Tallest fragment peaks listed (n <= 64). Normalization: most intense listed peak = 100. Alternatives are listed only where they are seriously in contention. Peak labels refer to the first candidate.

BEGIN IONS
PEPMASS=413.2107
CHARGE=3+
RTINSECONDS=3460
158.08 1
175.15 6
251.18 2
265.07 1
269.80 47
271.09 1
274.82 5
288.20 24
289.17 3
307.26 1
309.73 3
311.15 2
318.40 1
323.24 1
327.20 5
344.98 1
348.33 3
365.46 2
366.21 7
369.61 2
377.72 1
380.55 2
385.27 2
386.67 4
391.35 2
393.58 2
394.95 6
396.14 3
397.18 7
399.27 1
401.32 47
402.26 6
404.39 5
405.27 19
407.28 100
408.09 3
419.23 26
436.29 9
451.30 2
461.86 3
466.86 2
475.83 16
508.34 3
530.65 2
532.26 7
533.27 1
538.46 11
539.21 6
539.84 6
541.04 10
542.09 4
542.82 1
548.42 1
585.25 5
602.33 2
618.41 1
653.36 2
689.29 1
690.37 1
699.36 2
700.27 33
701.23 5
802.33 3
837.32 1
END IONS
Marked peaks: y1 at 175.15 | y4^2+ at 269.80 | y2 at 288.20 | y5^2+ at 327.20 | y3 at 401.32 | y3 13C at 402.26 | p-H2O^3+ at 407.28 | b4^2+ at 419.23 | b1 at 436.29 | b5^2+ at 475.83 | b6^2+ at 532.26 | y4 at 538.46 | b2 at 585.25 | y5 at 653.36 | b3 at 700.27 | b3 13C at 701.23 | y6 at 802.33
Best hit: [TMTpro]-MC[Methylthio]DHLIR 99%
PTMs: a TMTpro tag on the N-terminus and methylthio (MMTS) blocking on C2
Precursor mass error: +0.1 ppm
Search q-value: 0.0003
From protein: Lipopolysaccharide-responsive and beige-like anchor protein (LRBA, P50851)
Residues: 1934-1940
Taxon: Homo sapiens

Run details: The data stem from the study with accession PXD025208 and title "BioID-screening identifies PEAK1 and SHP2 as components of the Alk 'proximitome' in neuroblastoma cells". Sample: Homo sapiens. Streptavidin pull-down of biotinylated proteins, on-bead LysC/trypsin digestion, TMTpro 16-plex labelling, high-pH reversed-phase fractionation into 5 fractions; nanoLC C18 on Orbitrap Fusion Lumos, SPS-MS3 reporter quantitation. Protease for the digest: trypsin. Peptides were fragmented with CID and the spectra were recorded on Orbitrap Fusion Lumos. Fragment m/z values are accurate only to about 0.5.